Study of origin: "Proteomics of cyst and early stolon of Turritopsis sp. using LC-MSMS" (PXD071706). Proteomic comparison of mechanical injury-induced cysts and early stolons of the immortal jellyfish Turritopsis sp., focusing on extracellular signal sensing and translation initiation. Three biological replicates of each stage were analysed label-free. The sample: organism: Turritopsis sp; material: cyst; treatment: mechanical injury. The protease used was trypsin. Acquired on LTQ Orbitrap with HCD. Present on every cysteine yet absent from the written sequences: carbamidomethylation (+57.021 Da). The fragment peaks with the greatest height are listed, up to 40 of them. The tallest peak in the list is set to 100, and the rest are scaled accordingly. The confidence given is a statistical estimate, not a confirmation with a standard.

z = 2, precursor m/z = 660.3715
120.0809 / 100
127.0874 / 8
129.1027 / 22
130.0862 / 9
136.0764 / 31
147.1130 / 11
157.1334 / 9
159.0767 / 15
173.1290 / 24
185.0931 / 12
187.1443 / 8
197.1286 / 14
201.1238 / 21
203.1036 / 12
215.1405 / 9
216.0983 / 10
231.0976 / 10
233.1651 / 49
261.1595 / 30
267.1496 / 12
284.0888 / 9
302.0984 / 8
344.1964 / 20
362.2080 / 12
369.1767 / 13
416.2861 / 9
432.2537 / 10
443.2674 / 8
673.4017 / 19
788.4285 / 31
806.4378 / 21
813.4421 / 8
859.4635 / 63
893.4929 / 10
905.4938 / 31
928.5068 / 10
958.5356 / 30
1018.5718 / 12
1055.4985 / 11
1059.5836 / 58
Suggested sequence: FLTVADQLLSGR (99%)
Elemental formula: C59H98N16O18
Error: +3.0 ppm
Intensity explained: 63%
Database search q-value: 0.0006
Residues the ladder does not order: F1-L2, Q7-L8, L9-R12
Fragment matches:
120.0809 / 100 Imm-F
127.0874 / 8 ?
129.1027 / 22 ?
130.0862 / 9 ?
136.0764 / 31 ?
147.1130 / 11 ?
157.1334 / 9 ?
159.0767 / 15 ?
173.1290 / 24 internal-TV-28
185.0931 / 12 ?
187.1443 / 8 internal-LT-28
197.1286 / 14 internal-LT-18
201.1238 / 21 internal-TV
203.1036 / 12 ?
215.1405 / 9 internal-LT
216.0983 / 10 ?
231.0976 / 10 ?
233.1651 / 49 a2
261.1595 / 30 b2
267.1496 / 12 ?
284.0888 / 9 ?
302.0984 / 8 ?
344.1964 / 20 b3-18
362.2080 / 12 b3
369.1767 / 13 ?
416.2861 / 9 ?
432.2537 / 10 y4
443.2674 / 8 b4-18
673.4017 / 19 y6
788.4285 / 31 y7
806.4378 / 21 ?
813.4421 / 8 ?
859.4635 / 63 y8
893.4929 / 10 ?
905.4938 / 31 ?
928.5068 / 10 ?
958.5356 / 30 y9
1018.5718 / 12 ?
1055.4985 / 11 ?
1059.5836 / 58 y10